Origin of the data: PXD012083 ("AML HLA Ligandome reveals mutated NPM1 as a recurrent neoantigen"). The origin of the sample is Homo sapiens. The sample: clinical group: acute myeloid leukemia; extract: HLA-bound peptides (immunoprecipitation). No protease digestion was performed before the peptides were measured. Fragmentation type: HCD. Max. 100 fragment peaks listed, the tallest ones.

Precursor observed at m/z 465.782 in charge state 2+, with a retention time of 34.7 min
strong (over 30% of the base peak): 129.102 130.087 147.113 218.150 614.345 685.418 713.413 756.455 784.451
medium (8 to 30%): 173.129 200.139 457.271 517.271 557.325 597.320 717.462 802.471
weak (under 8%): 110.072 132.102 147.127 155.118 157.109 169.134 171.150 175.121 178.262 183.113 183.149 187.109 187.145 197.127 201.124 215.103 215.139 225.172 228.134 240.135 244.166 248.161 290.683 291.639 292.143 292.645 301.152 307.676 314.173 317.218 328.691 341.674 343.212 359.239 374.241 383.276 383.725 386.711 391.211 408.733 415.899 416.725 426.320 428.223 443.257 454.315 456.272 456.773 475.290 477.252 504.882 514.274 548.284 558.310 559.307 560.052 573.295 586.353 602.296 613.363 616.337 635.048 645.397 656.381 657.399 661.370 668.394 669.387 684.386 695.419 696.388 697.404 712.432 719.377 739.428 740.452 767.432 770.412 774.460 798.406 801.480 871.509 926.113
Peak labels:
y1-H2O 129.102
y1-NH3 130.087
y1 147.113
y2-H2O 200.139
y2-NH3 201.124
y2 218.150
int GVA 228.134
b6++ 307.676
y3 317.218
y4 374.241
b3 383.276
b8-H2O++ 383.725
a4 426.320
b4 454.315
precursor-H2O++ 456.773
precursor-NH3++ 457.271
y5 477.252
y6 548.284
b5 557.325
a6 586.353
b6-NH3 597.320
b6 614.345
y7 661.370
a7 685.418
b7-NH3 696.388
b7 713.413
a8 756.455
b8-NH3 767.432
y8 774.460
b8 784.451
First choice: RILACGVAK
Certainty: very high
Modified residues: none; Matched intensity: 74%; Cleavages seen: 8 of 8; Residues whose order the peaks leave open: none